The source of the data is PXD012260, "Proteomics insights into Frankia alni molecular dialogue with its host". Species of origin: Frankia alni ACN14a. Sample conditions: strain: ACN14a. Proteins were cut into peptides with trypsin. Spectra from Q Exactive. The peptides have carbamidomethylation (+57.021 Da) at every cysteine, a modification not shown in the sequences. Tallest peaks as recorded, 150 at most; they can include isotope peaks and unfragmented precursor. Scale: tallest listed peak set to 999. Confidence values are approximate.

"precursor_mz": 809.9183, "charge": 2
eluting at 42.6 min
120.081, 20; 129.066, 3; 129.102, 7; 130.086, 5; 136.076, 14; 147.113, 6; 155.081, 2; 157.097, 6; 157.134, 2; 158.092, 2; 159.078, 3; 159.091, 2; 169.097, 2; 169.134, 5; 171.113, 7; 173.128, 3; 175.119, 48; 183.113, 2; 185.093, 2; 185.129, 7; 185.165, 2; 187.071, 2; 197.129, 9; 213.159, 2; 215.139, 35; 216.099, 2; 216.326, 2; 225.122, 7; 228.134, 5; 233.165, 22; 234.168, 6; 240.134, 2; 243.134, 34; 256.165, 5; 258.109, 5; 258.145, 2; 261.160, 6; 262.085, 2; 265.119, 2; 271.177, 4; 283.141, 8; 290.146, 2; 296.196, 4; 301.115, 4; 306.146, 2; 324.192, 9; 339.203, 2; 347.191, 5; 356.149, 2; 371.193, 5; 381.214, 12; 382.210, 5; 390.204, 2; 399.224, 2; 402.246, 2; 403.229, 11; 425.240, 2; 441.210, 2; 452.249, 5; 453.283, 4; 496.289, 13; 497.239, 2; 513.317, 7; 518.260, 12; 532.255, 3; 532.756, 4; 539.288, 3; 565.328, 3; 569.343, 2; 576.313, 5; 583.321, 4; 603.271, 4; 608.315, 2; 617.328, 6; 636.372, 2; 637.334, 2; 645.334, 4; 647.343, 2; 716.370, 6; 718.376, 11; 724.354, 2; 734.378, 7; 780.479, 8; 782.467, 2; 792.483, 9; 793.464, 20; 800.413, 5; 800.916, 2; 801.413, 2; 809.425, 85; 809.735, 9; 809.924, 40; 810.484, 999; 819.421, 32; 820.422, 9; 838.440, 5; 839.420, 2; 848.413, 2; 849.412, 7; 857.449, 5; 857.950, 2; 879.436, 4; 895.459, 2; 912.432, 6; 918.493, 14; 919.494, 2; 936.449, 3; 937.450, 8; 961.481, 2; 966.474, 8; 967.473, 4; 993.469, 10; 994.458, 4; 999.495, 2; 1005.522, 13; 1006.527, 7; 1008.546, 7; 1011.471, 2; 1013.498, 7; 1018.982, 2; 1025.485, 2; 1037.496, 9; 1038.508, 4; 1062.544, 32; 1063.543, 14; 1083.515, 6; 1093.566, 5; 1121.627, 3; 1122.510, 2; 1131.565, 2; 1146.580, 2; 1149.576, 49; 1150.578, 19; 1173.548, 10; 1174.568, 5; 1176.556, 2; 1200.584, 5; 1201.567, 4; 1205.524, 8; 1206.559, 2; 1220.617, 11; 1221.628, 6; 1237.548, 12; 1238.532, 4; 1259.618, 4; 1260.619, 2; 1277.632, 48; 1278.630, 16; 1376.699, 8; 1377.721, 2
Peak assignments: 129.066 GA internal | 129.102 VG-CO internal | 157.097 VG internal | 158.092 y1-NH3 | 159.078 AS internal | 175.119 y1 | 185.165 LV-CO internal | 213.159 LV internal | 215.139 a2 | 216.099 GAS internal | 225.122 b2-H2O | 228.134 VGA internal | 243.134 b2 | 290.146 y2 | 324.192 b3-H2O | 381.214 b4-H2O | 399.224 b4 | 403.229 y3 | 452.249 b5-H2O | 518.260 y4 | 539.288 b6-H2O | 617.328 y5 | 718.376 y6 | 800.413 b9 | 801.413 b9 13C | 809.924 precursor++ | 819.421 y7 | 820.422 y7 13C | 918.493 y8 | 919.494 y8 13C | 1005.522 y9 | 1006.527 y9 13C | 1062.544 y10 | 1063.543 y10 13C | 1131.565 y11-H2O | 1149.576 y11 | 1150.578 y11 13C | 1220.617 y12 | 1221.628 y12 13C | 1259.618 y13-H2O | 1260.619 y13-H2O 13C | 1277.632 y13 | 1278.630 y13 13C | 1376.699 y14
Leading candidate: ELVGASGSVTTVDIDR
Estimated confidence: 99%
Modifications: none
Molecular formula: C67H115N19O27
Monoisotopic mass: 1617.8210 Da
Precursor mass error: +0.7 ppm
Explained intensity: 26%
Cleavages seen: 14 of 15
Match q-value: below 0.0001
Species: Frankia alni
Neutral mass: 1617.822 Da
Looks chimeric with: IAAYYASYAAGDVAGR (2+, m/z 809.90): 185.129 b2 | 256.165 b3 | 402.246 y4 | 645.334 y7 | 716.370 y8 | 879.436 y9 | 1037.496 y11